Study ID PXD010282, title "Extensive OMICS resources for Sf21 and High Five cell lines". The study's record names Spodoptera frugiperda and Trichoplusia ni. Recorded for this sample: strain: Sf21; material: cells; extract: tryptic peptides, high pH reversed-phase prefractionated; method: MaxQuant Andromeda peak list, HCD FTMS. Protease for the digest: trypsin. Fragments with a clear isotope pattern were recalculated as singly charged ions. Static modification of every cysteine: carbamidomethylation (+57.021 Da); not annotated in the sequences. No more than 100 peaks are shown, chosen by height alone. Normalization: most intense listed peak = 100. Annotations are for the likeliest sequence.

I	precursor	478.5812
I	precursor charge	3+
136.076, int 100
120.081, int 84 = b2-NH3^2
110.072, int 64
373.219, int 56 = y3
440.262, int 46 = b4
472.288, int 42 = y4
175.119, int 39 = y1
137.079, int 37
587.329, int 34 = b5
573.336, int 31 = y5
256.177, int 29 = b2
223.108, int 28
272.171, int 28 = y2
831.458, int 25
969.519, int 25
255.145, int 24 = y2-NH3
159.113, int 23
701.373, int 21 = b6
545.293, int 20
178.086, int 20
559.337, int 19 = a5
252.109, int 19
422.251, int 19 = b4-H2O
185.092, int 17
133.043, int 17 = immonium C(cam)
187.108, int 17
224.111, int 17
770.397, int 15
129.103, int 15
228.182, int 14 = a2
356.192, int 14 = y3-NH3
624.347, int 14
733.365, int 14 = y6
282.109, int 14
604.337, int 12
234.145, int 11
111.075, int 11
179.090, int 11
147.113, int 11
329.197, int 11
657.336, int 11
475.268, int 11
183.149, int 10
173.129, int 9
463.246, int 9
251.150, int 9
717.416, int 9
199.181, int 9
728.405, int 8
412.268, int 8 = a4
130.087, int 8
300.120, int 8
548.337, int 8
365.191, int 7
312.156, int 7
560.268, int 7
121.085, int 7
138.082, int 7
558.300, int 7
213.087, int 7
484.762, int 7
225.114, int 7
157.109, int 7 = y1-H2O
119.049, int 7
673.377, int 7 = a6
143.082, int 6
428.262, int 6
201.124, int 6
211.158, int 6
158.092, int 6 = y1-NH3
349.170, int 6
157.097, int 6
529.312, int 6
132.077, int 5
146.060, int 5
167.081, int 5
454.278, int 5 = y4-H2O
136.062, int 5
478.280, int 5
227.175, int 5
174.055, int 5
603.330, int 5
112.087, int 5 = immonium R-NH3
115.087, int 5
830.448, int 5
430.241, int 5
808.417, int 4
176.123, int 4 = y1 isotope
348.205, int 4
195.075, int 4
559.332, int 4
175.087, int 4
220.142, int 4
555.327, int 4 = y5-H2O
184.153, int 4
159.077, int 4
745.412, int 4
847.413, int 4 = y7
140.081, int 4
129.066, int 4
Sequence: RVPSFNCTVTPR
Certainty: secure
Precursor mass error: -1.9 ppm | Intensity explained: 40% | Backbone bonds with an ion: 9 of 11 | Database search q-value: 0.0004 | From protein: KH domain-containing, RNA-binding, signal transduction-associated protein 2 isoform X1 (LOC118277122, A0A9R0DFV0) | Measured neutral mass: 1432.722 Da